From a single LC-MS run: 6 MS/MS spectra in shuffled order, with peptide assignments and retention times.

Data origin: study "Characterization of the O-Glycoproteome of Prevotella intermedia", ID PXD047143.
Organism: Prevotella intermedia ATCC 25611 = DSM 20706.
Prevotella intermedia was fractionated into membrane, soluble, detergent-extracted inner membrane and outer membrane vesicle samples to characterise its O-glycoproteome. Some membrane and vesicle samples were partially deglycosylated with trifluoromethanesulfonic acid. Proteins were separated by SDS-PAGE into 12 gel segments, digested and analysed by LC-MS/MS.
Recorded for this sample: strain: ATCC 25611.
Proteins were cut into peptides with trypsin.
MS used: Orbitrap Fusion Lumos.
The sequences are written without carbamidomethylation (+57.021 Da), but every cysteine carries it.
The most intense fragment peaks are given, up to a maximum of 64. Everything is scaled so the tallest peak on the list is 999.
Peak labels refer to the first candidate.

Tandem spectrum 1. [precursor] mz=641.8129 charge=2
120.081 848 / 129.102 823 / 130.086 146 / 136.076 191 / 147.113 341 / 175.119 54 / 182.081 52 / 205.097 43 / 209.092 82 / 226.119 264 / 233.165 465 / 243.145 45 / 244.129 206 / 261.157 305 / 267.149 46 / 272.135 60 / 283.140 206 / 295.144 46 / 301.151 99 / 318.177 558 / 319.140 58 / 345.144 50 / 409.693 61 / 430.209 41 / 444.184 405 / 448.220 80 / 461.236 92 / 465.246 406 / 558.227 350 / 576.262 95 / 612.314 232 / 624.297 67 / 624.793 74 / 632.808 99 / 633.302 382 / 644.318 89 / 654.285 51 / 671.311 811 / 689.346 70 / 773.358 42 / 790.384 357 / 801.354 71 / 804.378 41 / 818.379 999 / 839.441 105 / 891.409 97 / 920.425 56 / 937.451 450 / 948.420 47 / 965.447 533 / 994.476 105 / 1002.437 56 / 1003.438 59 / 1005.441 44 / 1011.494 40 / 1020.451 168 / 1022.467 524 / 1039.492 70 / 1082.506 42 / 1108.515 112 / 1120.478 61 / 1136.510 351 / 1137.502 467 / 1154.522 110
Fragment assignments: 120.08 (imm F); 129.10 (y1-18); 130.09 (y1-17); 147.11 (y1); 205.10 (int(FG)); 243.15 (y2-18); 244.13 (y2-17); 261.16 (y2); 267.15 (int(FF-28)); 272.14 (b2); 295.14 (int(FF)); 301.15 (y3-17); 318.18 (y3); 319.14 (int(FGN)); 409.69 (b7^2+); 444.18 (b4); 448.22 (y4-17); 465.25 (y4); 558.23 (b5); 612.31 (y5); 632.81 (parent-18^2+); 633.30 (parent-17^2+); 654.29 (b6-17); 671.31 (b6); 790.38 (a7); 801.35 (b7-17); 818.38 (b7); 839.44 (y7); 937.45 (a8); 948.42 (b8-17); 965.45 (b8); 994.48 (a9); 1005.44 (b9-17); 1011.49 (y9); 1022.47 (b9); 1108.52 (y10-18); 1136.51 (b10)
Possible sequences:
1) RDGDNIFFGNK: firm
Eluted at 29.1 min

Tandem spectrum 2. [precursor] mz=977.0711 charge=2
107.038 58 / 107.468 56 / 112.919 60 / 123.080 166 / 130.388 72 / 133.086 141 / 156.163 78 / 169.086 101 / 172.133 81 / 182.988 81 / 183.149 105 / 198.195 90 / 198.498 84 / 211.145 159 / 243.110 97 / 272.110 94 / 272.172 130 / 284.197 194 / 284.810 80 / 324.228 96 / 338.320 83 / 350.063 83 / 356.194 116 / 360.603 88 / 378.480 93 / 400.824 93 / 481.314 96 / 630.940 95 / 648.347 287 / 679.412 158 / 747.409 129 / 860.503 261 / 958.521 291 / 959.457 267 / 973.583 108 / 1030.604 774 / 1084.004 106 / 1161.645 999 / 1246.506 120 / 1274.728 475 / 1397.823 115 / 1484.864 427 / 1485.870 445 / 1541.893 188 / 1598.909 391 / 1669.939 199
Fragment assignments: 183.15 (int(PI-28)); 211.15 (int(PI)); 272.17 (y2); 284.20 (b3); 324.23 (int(PII)); 648.35 (y6); 679.41 (b8); 747.41 (y7); 860.50 (y8); 973.58 (y9); 1030.60 (y10); 1161.65 (y11); 1274.73 (y12); 1484.86 (y14); 1485.87 (y14 13C); 1541.89 (y15); 1598.91 (y16); 1669.94 (y17)
Possible sequences:
1) LGIAGGPIIMGILVGTFAPR: firm
Eluted at 65.7 min

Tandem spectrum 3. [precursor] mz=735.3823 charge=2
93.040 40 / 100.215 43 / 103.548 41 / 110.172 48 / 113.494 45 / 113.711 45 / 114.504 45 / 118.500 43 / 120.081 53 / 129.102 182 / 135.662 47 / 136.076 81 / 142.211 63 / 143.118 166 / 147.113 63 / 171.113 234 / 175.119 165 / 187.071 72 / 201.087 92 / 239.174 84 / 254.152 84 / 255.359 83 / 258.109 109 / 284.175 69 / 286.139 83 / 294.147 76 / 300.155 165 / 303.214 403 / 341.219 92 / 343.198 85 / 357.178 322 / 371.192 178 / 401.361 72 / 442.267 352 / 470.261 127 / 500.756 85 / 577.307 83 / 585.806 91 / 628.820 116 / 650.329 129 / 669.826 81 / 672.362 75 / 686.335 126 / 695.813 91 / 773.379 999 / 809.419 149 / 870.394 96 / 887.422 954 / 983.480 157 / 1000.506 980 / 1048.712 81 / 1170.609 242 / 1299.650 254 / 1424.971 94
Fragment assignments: 143.12 (a2); 171.11 (b2); 175.12 (y1); 187.07 (int(EG)); 201.09 (int(AE)); 258.11 (int(AEG)); 300.16 (b3); 303.21 (y2); 341.22 (int(IIN)); 357.18 (b4); 371.19 (int(AEGI)); 442.27 (a5); 470.26 (b5); 500.76 (y8^2+); 585.81 (y10^2+); 650.33 (y11^2+); 773.38 (y6); 870.39 (y7-17); 887.42 (y7); 983.48 (y8-17); 1000.51 (y8); 1170.61 (y10); 1299.65 (y11)
Possible sequences:
1) VAEGIINPEEDKR: firm
Eluted at 25.5 min

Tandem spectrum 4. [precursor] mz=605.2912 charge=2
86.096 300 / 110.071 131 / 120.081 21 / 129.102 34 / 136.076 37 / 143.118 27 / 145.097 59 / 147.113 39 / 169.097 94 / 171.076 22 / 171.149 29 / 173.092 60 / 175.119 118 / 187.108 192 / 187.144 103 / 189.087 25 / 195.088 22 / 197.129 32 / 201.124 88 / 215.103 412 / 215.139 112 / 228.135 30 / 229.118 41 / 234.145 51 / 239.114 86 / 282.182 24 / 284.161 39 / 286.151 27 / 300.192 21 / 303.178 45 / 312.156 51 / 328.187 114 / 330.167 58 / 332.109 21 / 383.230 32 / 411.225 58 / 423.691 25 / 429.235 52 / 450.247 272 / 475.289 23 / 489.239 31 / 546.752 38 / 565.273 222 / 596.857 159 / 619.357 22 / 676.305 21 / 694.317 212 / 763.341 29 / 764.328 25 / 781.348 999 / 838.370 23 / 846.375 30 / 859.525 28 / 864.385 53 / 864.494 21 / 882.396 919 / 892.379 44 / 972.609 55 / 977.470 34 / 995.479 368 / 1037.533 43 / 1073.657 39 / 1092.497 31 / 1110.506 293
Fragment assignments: 86.10 (imm L/I); 120.08 (imm F); 171.08 (int(TS-18)); 175.12 (y1); 187.11 (a2); 187.14 (int(LT-28)); 189.09 (int(TS)); 197.13 (int(LT-18)); 201.12 (int(DL-28)); 215.10 (b2); 215.14 (int(LT)); 229.12 (int(DL)); 286.15 (y2-17); 300.19 (a3); 303.18 (y2); 312.16 (int(DLT-18)); 328.19 (b3); 330.17 (int(DLT)); 332.11 (int(SED)); 411.23 (b4-18); 429.24 (b4); 450.25 (y3); 489.24 (y8-18^2+); 546.75 (y9-18^2+); 565.27 (y4); 676.31 (y5-18); 694.32 (y5); 763.34 (y6-18); 764.33 (y6-17); 781.35 (y6); 864.39 (y7-18); 882.40 (y7); 977.47 (y8-18); 995.48 (y8); 1092.50 (y9-18); 1110.51 (y9)
Possible sequences:
1) VDLTSEDFQR: firm
Eluted at 32.0 min

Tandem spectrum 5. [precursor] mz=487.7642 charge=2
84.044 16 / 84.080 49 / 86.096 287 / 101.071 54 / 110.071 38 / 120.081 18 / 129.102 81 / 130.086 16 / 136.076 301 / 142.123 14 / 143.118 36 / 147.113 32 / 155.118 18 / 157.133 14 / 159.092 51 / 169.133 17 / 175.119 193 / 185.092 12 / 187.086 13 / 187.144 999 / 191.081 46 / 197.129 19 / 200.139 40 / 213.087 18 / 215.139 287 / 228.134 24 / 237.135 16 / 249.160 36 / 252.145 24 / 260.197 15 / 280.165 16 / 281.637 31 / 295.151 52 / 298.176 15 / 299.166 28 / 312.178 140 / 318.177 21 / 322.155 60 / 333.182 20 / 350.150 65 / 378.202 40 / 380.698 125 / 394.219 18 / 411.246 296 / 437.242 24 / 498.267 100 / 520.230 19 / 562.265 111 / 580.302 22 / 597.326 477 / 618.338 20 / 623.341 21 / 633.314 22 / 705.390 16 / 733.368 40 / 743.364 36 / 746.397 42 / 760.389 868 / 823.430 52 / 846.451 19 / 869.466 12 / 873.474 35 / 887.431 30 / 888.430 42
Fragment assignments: 86.10 (imm L/I); 110.07 (imm H); 136.08 (imm Y); 159.09 (imm W); 175.12 (y1); 187.14 (a2); 197.13 (b2-18); 215.14 (b2); 237.14 (int(VH)); 295.15 (y2-17); 299.17 (y4^2+); 312.18 (y2); 322.16 (int(YW-28)); 350.15 (int(YW)); 378.20 (b3); 380.70 (y5^2+); 394.22 (y3-17); 411.25 (y3); 437.24 (y6^2+); 580.30 (y4-17); 597.33 (y4); 743.36 (y5-17); 760.39 (y5); 873.47 (y6)
Possible sequences:
1) TLYWVHR: firm
Eluted at 26.9 min

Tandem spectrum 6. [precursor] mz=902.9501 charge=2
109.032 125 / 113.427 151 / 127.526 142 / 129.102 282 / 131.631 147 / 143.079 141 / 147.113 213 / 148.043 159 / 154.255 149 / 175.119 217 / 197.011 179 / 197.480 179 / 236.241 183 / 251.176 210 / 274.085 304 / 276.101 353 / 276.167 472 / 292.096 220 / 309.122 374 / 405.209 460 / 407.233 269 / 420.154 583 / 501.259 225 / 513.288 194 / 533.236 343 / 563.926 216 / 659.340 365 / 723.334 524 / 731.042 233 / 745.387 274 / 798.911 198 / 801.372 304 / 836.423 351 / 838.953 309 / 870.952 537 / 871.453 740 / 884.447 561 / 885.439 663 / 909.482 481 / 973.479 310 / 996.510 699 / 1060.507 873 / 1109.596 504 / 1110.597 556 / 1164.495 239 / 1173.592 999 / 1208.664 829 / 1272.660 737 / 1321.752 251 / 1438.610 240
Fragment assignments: 129.10 (y1-18); 147.11 (y1); 274.09 (b3-18); 292.10 (b3); 407.23 (y3); 420.15 (b4); 533.24 (b5); 723.33 (y6); 745.39 (b7); 836.42 (y7); 870.95 (parent-64^2+); 871.45 (parent-64^2+ 13C); 909.48 (y8-64); 973.48 (y8); 996.51 (y9-64); 1060.51 (y9); 1109.60 (y10-64); 1110.60 (y10-64 13C); 1173.59 (y10); 1208.66 (y11-64); 1272.66 (y11); 1321.75 (y12-64)
Possible sequences:
1) GSM[Oxidation]QIVLSHLNSDM[Oxidation]IK: firm
Eluted at 31.2 min